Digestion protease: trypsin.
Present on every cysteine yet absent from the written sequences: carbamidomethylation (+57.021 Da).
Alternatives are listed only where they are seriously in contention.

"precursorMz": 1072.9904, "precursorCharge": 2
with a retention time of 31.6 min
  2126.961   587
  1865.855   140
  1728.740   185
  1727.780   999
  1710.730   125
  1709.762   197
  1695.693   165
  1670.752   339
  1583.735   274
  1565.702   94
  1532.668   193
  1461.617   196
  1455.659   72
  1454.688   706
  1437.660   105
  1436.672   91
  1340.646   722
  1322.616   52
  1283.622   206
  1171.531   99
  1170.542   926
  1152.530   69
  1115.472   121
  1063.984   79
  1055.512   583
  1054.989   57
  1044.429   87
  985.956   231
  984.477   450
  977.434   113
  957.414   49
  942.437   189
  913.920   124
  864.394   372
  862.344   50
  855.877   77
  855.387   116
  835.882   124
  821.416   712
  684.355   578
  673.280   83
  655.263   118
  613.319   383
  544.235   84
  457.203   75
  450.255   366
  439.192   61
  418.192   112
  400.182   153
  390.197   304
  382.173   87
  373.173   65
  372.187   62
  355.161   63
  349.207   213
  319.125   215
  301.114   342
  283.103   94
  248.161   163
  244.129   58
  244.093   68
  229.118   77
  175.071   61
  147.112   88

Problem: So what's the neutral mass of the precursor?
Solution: Multiplying (m/z − 1.00728) by 2 gives a neutral mass of 2143.966 Da.

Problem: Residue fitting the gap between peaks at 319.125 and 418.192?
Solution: Gap of 99.067 observed, consistent with residue mass 99.068 for valine (V).

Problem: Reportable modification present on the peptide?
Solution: No, none.

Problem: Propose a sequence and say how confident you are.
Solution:
1. SSSGVGSENGIDAYHAYTTTK (99%)

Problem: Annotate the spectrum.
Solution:
- y1, 147.112
- b2, 175.071
- internal-ID, 229.118
- b3-H2O, 244.093
- internal-SGV, 244.129
- y2, 248.161
- b4-H2O, 301.114
- b4, 319.125
- y3, 349.207
- internal-VGSE, 373.173
- a5, 390.197
- b5-H2O, 400.182
- b5, 418.192
- y4, 450.255
- b6-H2O, 457.203
- b7-H2O, 544.235
- y5, 613.319
- b8-H2O, 673.280
- y6, 684.355
- y7, 821.416
- y15 2+, 835.882
- y16-H2O 2+, 855.387
- y16-NH3 2+, 855.877
- b10, 862.344
- y16 2+, 864.394
- y17 2+, 913.920
- y18 2+, 942.437
- y19-NH3 2+, 977.434
- y8, 984.477
- y19 2+, 985.956
- y9, 1055.512
- prec-H2O 2+, 1063.984
- y10-H2O, 1152.530
- y10, 1170.542
- y11, 1283.622
- y12, 1340.646
- y13-H2O, 1436.672
- y13-NH3, 1437.660
- y13, 1454.688
- b15, 1461.617
- b16, 1532.668
- y14, 1583.735
- y15, 1670.752
- y16-H2O, 1709.762
- y16, 1727.780
- y18-H2O, 1865.855